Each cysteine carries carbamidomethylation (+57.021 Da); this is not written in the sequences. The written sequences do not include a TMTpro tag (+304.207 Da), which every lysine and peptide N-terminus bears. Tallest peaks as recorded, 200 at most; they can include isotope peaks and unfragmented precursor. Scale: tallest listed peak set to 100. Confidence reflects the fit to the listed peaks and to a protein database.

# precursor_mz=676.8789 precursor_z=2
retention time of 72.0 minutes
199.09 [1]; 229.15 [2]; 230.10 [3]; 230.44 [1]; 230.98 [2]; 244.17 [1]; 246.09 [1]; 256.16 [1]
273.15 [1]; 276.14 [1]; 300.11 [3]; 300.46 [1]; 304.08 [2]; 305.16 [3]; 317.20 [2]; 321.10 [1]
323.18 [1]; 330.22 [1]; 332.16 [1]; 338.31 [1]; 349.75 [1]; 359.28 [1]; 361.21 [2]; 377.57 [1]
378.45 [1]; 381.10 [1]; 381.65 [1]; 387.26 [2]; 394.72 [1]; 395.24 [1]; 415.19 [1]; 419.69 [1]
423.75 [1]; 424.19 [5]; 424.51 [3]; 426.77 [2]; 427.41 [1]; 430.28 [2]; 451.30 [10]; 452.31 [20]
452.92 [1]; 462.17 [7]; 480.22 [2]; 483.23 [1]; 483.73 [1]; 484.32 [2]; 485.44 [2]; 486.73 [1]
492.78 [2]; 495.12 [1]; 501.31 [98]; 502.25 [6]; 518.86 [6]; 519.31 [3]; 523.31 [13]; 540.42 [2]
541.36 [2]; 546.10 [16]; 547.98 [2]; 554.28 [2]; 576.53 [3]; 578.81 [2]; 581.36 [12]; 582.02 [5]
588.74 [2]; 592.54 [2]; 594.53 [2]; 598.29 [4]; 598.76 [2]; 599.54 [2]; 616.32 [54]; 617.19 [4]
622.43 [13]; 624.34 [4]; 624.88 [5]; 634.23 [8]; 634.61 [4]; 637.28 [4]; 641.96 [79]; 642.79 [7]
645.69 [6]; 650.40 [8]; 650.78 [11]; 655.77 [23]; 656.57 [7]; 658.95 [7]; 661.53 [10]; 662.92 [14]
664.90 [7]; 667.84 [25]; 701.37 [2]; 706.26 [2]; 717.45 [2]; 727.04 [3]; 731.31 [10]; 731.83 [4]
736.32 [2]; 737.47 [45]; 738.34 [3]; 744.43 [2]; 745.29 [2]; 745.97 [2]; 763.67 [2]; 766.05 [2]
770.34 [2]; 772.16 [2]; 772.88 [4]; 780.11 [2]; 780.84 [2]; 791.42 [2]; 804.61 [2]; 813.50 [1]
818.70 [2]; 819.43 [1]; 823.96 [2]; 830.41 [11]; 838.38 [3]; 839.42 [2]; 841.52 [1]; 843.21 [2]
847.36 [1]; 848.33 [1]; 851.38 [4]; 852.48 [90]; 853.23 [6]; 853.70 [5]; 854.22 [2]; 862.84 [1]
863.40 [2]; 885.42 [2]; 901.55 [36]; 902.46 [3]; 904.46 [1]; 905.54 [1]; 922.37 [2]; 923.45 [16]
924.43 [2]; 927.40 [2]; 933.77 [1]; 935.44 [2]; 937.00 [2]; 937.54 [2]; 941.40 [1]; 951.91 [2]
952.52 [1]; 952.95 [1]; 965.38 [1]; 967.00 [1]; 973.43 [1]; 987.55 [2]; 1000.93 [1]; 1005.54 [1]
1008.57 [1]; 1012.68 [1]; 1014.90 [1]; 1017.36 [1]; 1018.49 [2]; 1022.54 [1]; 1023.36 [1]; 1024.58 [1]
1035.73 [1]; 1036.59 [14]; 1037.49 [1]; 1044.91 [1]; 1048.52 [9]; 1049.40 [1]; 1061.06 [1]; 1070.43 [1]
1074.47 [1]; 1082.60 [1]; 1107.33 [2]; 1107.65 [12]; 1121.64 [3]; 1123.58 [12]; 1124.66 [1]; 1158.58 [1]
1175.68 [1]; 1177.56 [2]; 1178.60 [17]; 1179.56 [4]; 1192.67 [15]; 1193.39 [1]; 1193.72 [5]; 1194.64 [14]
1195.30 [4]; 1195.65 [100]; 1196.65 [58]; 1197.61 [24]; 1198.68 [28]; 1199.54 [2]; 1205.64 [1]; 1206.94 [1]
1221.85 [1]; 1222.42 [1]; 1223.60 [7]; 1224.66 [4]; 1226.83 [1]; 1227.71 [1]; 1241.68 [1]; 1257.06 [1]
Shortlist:
#1 FAVDDALAAR [near certain, 99%]
Mods: only the fixed ones
Elemental formula: C54[13C]7H98N14[15N]2O18
Monoisotopic mass: 1351.7421 Da
Error: +0.9 ppm
Bond coverage: 9 of 9
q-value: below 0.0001
Source protein: Putative glutamate binding protein (KY5_6690, A0A291QJH0)
Protein's organism: Streptomyces formicae
Precursor neutral mass: 1351.743 Da
Fragment ions: y_5 501.31; y_6 616.32; y_7 731.31; y_8 830.41; y_9 901.55; y_9^2 451.30; b_1 452.31; b_2 523.31; b_3 622.43; b_4 737.47; b_5 852.48; b_6 923.45; b_7 1036.59; b_8 1107.65; b_9 1178.60; y_2-NH3 229.15; y_5-NH3 484.32; y_6-H2O 598.29; p-H2O^2 667.84; y_5 iso1 502.25; y_6 iso1 617.19; b_4 iso1 738.34; y_9 iso1 902.46; b_6 iso1 924.43; b_7 iso1 1037.49; b_9 iso1 1179.56

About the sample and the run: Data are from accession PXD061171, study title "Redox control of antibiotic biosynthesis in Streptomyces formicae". The sample was prepared from Streptomyces formicae. Recorded for this sample: material: whole-cell biomass; medium: SFM agar; time: 5 days growth. Digestion enzyme: trypsin. Instrument used: Orbitrap Eclipse. Fragmentation used: CID. Fragment m/z values are accurate only to about 0.5.